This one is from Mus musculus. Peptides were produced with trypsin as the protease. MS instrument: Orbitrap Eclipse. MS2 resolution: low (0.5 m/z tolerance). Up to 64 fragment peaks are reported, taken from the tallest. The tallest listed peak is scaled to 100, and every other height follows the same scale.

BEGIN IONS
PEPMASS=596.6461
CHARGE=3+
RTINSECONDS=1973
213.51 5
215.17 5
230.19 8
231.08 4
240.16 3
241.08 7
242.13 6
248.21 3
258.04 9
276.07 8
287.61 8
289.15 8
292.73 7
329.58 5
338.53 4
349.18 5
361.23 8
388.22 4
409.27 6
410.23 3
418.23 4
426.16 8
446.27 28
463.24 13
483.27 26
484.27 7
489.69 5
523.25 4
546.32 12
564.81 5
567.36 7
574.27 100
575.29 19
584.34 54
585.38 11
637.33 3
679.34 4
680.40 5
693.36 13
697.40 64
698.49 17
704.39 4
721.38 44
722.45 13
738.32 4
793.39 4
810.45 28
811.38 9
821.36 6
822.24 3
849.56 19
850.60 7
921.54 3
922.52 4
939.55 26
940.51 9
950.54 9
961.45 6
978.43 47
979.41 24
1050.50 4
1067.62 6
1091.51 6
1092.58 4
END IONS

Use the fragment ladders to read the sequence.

The precursor sits at m/z 596.6461 with charge 3+, so the neutral mass is 1786.916 Da.

y-ion ladder, read starting at the C-terminus, from H2O plus a proton (19.018):
y2 289.15: +270.13 = tentatively N + R, order unknown
y3 426.16: +137.01 = H
y4 483.27: +57.11 = G
y5 584.34: +101.07 = T
y6 697.40: +113.06 = L/I
y7 810.45: +113.05 = L/I
y8 939.55: +129.10 = E
y9 1067.62: +128.07 = Q
Intact peptide (MH+) less the final y ion: 720.30 = a gap, not read here

b ladder as read from the N-terminus, with a proton (1.007) as the base:
b2 446.27: +445.26 = tentatively D + T, or E + S, after taking off the terminal +229.16, order unknown
b3 574.27: +128.00 = Q
b4 721.38: +147.11 = F
b5 849.56: +128.18 = Q
b6 978.43: +128.87 = E
b7 1091.51: +113.08 = L/I

Result: <445.26>QFQELLTGH<270.13>, incomplete where a mass is shown. L is written for L/I.

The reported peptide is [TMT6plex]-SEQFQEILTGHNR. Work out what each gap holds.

[TMT6plex]-SE accounts for the 445.26 gap (calc. 445.238).
NR accounts for the 270.13 gap (calc. 270.144).
The whole peptide comes to 1786.917 Da, against 1786.916 measured.

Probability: 0.99
Matched peaks: 574.27 b3 | 697.40 y6 | 584.34 y5 | 978.43 b6 | 721.38 b4 | 446.27 b2 | 810.45 y7 | 939.55 y8 | 483.27 y4 | 979.41 b6 iso1 | 575.29 b3 iso1 | 849.56 b5 | 698.49 y6 iso1 | 693.36 a4 | 722.45 b4 iso1 | 546.32 a3 or b7 2+ | 585.38 y5 iso1 | 811.38 y7 iso1 | 940.51 y8 iso1 | 426.16 y3 | 289.15 y2 | 292.73 y5 2+ | 484.27 y4 iso1 | 850.60 b5 iso1 | 1091.51 b7 | 1067.62 y9 | 961.45 b6-NH3 | 349.18 y6 2+ | 680.40 y6-NH3 | 418.23 a2 | 922.52 y8-NH3 | 1050.50 y9-NH3 | 704.39 b4-NH3 | 1092.58 b7 iso1 | 679.34 y6-H2O | 921.54 y8-H2O